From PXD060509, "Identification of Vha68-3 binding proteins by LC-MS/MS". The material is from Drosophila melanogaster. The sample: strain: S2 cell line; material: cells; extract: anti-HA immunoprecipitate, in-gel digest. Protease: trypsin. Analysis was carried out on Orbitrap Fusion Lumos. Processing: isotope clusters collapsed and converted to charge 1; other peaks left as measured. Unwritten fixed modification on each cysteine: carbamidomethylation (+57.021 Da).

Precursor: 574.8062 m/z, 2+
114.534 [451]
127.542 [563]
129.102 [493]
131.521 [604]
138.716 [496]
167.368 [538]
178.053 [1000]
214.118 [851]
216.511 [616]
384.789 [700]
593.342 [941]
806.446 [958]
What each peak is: 806.446 [y8], 593.342 [y5], 214.118 [b2]
Possible peptides:
- VNEGGVSAFLR (90%)
Modifications: none
Elemental formula: C50H81N15O16
Calculated mass: 1147.5986 Da
Precursor error: -0.6 ppm
Intensity explained: 33%
Bonds covered: 3 of 10
Observed mass: 1147.598 Da